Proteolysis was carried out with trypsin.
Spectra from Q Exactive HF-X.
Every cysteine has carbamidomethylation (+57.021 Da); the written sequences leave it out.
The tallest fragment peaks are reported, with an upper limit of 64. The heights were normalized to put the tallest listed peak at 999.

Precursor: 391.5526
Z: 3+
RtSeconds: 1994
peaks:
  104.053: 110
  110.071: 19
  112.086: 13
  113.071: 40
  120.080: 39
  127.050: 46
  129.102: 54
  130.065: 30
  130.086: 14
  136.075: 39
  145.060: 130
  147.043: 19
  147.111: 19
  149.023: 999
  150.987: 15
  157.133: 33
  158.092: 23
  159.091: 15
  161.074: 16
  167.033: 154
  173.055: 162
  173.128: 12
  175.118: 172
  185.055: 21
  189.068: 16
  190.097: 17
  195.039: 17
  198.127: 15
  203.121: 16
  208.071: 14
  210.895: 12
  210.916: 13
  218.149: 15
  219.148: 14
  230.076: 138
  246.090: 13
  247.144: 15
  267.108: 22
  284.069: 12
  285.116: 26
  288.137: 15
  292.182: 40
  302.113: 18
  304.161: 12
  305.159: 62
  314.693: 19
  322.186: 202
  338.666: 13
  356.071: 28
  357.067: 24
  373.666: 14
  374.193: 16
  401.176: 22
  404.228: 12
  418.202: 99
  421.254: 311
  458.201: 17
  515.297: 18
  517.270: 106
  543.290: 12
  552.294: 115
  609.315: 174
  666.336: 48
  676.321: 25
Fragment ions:
imm. R-NH3 112.086
y1-NH3+ 158.092
imm. W 159.091
y1+ 175.118
y2+ 304.161
y3-NH3+ 401.176
y3+ 418.202
a4+ 515.297
y4+ 517.270
b4+ 543.290
Plausible peptides:
- LKDWIVNER, highly likely, 90%
PTMs: none; Chemical formula: C53H85N15O15; Theoretical neutral mass: 1171.6350 Da; Cleavages seen: 5 of 8; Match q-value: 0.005; Measured neutral mass: 1171.636 Da; Order not fixed by the main ion series: L1-W4